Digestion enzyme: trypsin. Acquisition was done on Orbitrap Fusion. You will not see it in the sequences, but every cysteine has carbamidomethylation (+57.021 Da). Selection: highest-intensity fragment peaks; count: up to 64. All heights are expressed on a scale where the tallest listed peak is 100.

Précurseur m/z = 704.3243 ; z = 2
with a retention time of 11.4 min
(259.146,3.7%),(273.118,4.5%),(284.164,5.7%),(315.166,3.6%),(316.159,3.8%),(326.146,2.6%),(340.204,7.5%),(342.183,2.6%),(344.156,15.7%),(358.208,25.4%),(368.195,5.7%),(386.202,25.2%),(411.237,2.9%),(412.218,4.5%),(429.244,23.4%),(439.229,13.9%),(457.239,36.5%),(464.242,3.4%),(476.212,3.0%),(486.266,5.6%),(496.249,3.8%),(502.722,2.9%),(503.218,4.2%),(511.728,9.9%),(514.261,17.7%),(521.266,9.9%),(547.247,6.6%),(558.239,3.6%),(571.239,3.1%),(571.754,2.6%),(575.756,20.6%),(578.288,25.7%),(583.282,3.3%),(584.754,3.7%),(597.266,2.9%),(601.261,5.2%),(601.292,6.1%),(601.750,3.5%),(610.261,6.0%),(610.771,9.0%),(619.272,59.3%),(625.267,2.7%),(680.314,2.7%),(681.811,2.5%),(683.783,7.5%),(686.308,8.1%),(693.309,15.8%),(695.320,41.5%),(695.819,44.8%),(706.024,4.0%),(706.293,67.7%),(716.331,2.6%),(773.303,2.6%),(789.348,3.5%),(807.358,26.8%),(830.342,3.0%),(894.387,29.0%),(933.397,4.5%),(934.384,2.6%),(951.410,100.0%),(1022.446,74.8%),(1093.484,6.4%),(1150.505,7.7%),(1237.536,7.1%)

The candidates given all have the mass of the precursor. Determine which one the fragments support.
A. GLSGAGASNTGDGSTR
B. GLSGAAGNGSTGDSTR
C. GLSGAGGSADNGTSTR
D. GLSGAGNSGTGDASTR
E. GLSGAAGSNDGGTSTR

E. Looking at matched b and y ions, we get 15 for A, 15 for B, 12 for C, 10 for D and 21 for E.

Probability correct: 99%
Ion assignments: 464.242 [y4]; 521.266 [y5]; 578.288 [y6]; 693.309 [y7]; 807.358 [y8]; 894.387 [y9]; 951.410 [y10]; 476.212 [y10²⁺]; 1022.446 [y11]; 511.728 [y11²⁺]; 1093.484 [y12]; 547.247 [y12²⁺]; 1150.505 [y13]; 575.756 [y13²⁺]; 1237.536 [y14]; 619.272 [y14²⁺]; 315.166 [b4]; 386.202 [b5]; 457.239 [b6]; 514.261 [b7]; 601.292 [b8]; 789.348 [y8-H2O]; 933.397 [y10-H2O]; 934.384 [y10-NH3]; 502.722 [y11-H2O²⁺]; 503.218 [y11-NH3²⁺]; 610.261 [y14-H2O²⁺]; 368.195 [b5-H2O]; 439.229 [b6-H2O]; 496.249 [b7-H2O]; 583.282 [b8-H2O]; 358.208 [a5]; 429.244 [a6]; 486.266 [a7]; 695.320 [p-H2O²⁺]; 695.819 [p-H2O²⁺ isotope]